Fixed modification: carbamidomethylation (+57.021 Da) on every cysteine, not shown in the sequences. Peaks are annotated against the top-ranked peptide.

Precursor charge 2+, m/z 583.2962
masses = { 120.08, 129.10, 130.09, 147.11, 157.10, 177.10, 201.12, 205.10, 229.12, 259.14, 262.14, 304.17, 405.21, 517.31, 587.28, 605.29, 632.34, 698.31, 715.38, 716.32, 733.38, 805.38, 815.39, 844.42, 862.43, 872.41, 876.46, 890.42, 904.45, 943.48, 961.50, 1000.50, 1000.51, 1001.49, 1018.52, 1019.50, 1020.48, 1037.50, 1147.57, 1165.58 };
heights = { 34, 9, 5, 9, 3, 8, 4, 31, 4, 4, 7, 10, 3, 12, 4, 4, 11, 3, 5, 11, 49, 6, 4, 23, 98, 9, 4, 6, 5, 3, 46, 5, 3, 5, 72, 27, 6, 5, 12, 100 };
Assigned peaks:
immonium F	120.08
y1-18	129.10
y1-17	130.09
y1	147.11
int GV	157.10
a2	177.10
int VE-28	201.12
b2	205.10
int VE	229.12
y2	262.14
b3	304.17
y4	517.31
y5	632.34
y6-18	715.38
y6	733.38
b7	805.38
y7-18	844.42
y7	862.43
a8	876.46
b8	904.45
y8-18	943.48
y8	961.50
y9-18	1000.51
y9-17	1001.49
y9	1018.52
parent	1165.58
Peptide candidates:
#1 FGVETDRVDK [near certain]
PTMs: none; Chemical formula: C50H80N14O18; Error: +0.3 ppm; Matched intensity: 85%; Backbone bonds with an ion: 9 of 9; Precursor neutral mass: 1164.578 Da; Order not shown by the fragments: none

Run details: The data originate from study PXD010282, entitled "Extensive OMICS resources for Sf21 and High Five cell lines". Species listed for the study: Spodoptera frugiperda and Trichoplusia ni. Cleaved with trypsin. Note that fragments of known charge are reported as if singly charged.